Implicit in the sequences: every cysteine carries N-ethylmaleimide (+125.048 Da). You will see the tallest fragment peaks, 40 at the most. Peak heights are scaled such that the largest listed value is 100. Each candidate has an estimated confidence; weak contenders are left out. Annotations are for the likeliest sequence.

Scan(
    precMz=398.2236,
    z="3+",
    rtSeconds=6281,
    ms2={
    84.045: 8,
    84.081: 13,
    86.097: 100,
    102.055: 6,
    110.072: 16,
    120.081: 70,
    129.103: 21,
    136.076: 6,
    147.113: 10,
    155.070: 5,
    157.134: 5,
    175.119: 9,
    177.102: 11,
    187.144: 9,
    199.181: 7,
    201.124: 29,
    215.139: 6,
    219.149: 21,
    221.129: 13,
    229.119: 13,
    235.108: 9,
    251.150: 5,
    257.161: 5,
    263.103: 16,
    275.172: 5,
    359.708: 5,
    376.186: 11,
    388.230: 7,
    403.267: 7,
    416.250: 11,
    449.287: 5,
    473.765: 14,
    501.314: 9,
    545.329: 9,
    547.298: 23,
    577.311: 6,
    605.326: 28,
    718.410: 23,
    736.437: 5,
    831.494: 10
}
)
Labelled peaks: 147.113 [y1] | 275.172 [y2] | 403.267 [y3] | 605.326 [y5] | 718.410 [y6] | 359.708 [y6++] | 831.494 [y7] | 416.250 [y7++] | 473.765 [y8++] | 547.298 [y9++] | 129.103 [y1-H2O] | 257.161 [y2-H2O] | 219.149 [a2] | 201.124 [int. LS] | 229.119 [int. DL] | 235.108 [int. FD-CO] | 263.103 [int. FD] | 376.186 [int. FDL] | 84.045 [Imm-Q-NH3] | 84.081 [Imm-K-NH3] | 86.097 [Imm-L/I] | 120.081 [Imm-F]
Leading candidate: VFDLLSDKQK (almost certain)
Modifications: none
Bonds covered: 8 of 9
Source protein: Kinesin-like protein Klp10A (Klp10A, Q960Z0)
Protein positions: 429-438
Measured neutral mass: 1191.649 Da
Order not shown by the fragments: S6-D7

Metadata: Derived from Drosophila melanogaster. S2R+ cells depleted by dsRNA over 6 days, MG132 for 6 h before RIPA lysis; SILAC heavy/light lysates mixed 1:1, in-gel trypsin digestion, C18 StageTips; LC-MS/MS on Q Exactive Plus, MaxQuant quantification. Experimental condition: strain: S2R+; material: cells; genotype: control knockdown (lacZ dsRNA). Protease: trypsin. Which instrument and fragmentation? Q Exactive Plus and HCD.